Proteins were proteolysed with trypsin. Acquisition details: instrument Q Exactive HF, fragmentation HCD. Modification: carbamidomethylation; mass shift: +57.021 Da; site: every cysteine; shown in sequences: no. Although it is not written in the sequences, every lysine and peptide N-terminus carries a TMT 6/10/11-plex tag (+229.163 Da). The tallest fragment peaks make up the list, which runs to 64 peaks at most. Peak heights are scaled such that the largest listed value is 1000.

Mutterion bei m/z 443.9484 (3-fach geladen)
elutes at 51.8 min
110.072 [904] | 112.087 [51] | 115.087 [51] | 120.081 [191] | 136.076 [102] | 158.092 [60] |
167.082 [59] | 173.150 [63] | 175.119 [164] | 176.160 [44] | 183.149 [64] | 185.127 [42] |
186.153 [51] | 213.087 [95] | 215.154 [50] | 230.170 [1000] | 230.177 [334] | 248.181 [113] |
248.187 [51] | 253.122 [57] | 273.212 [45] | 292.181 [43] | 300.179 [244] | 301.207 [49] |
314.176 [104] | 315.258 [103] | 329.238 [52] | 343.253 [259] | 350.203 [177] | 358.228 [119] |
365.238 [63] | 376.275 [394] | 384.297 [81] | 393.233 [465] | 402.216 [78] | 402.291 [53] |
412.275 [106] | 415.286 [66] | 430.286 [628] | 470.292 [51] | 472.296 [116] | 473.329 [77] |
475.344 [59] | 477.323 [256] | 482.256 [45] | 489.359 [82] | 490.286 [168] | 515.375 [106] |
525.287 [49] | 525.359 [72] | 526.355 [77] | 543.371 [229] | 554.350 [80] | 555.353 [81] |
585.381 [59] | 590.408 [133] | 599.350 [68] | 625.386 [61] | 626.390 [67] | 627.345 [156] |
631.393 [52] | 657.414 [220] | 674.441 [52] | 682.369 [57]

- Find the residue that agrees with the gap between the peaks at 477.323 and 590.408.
  For a gap of 113.085, the match is leucine or isoleucine (L/I), with residue mass 113.084.

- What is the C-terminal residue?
  Lysine (K)

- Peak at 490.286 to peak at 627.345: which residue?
  The residue matching the gap of 137.059 is histidine (H), residue mass 137.059.

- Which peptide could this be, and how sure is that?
  YPHLITK
Reliability: highly likely

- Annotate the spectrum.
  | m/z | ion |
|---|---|
| 110.072 | immonium H |
| 136.076 | immonium Y |
| 230.170 | whole tag |
| 314.176 | b3++ |
| 365.238 | a1 |
| 376.275 | y1 |
| 393.233 | b1 |
| 477.323 | y2 |
| 490.286 | b2 |
| 590.408 | y3 |
| 599.350 | a3 |
| 627.345 | b3 |